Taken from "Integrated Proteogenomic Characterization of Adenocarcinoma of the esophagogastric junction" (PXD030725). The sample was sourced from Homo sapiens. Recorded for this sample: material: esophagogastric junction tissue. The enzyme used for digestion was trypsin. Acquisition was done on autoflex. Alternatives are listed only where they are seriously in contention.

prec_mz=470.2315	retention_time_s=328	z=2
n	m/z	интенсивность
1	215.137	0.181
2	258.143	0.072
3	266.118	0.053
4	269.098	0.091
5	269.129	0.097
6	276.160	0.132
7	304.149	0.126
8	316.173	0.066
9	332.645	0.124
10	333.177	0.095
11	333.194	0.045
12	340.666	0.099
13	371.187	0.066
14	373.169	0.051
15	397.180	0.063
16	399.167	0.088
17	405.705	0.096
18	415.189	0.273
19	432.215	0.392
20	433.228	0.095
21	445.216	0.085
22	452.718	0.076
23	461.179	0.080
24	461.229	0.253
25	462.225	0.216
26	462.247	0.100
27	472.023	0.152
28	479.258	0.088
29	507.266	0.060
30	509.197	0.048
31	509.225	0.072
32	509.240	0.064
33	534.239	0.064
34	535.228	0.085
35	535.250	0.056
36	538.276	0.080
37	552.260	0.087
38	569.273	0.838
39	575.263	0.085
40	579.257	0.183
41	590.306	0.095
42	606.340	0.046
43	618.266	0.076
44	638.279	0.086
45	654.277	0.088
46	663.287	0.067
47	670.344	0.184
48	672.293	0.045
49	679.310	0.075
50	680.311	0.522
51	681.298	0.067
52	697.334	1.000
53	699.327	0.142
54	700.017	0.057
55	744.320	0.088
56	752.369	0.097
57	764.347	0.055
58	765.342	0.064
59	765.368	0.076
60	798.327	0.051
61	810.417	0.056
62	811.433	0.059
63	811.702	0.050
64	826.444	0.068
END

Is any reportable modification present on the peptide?
Nope.

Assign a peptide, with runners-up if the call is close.
ELQHQER, 0.95

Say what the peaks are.
a2 (215.137); b3 (371.187); y6++ (405.705); y3-NH3 (415.189); y3 (432.215); parent-H2O++ (461.229); y4 (569.273); y5-H2O (679.310); y5-NH3 (680.311); y5 (697.334); b6 (765.342); y6 (810.417)

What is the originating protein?
Plasmalemma vesicle-associated protein (PLVAP, Q9BX97), residues 205 to 211.

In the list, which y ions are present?
y3, y4, y5 and y6.

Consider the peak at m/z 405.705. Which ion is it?
The ion at m/z 405.705 is y6++, corresponding to the last 6 residues (LQHQER), charge 2+.